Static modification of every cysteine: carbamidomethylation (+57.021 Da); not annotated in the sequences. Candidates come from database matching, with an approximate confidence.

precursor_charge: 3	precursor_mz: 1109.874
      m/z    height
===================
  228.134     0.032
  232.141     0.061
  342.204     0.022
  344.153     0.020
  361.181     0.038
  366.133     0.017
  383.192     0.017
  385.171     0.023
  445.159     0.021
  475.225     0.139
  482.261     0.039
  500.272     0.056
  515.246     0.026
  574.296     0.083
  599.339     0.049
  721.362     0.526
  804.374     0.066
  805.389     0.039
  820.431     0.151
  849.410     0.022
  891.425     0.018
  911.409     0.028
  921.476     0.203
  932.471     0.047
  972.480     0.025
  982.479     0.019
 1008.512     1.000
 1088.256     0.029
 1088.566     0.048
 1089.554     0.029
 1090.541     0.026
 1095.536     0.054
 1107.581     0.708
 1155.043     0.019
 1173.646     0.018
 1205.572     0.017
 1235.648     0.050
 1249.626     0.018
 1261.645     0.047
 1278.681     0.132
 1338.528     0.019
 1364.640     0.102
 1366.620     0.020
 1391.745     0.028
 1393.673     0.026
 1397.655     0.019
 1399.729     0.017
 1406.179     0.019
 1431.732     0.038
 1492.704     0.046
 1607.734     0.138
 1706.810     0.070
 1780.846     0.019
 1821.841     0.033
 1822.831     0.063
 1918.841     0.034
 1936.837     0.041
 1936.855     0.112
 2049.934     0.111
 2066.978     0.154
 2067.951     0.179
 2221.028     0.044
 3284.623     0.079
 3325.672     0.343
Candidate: VLESAVANAEHNEGADVDDLK(carb)VSTVFVNEGR - 0.90
Modifications: carbamylation on K21; Molecular formula: C140H223N41O53; Calculated mass: 3326.6015 Da; Matched intensity: 76%; From protein: Large ribosomal subunit protein uL22 (rplV, Q9HWE0); Residues: 50-80; Taxon: Pseudomonas aeruginosa; Observed mass: 3326.600 Da
Annotation: 232.141 is y2+; 361.181 is y3+; 475.225 is y4+; 574.296 is y5+; 721.362 is y6+; 820.431 is y7+; 921.476 is y8+; 1008.512 is y9+; 1107.581 is y10+; 1278.681 is y11+; 1391.745 is y12+; 982.479 is y18++; 342.204 is b3+; 500.272 is b5+; 599.339 is b6+; 1364.640 is b13+; 1492.704 is b15+; 1607.734 is b16+; 804.374 is b16++; 1706.810 is b17+; 1821.841 is b18+; 911.409 is b18++; 1936.855 is b19+; 2049.934 is b20+; 2221.028 is b21+; 344.153 is y3-NH3+; 1089.554 is y10-H2O+; 1090.541 is y10-NH3+; 1261.645 is y11-NH3+; 1095.536 is y20-NH3++; 1406.179 is y26-NH3++; 482.261 is b5-H2O+; 1918.841 is b19-H2O+; 445.159 is DVDD internal; 515.246 is DDLK(carb) internal; 1822.831 is b18+ isotope

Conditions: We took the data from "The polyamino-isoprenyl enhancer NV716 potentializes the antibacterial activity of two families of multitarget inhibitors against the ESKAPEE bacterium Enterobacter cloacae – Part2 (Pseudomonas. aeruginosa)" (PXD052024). The biological source of the sample is Pseudomonas aeruginosa BWHPSA046. The sample: strain: PAO1; material: total cell lysate; extract: streptavidin enrichment of desthiobiotin-clicked proteins. Cleavage enzyme: trypsin. Which instrument? Q Exactive Plus. Fragments with a clear isotope pattern were recalculated as singly charged ions.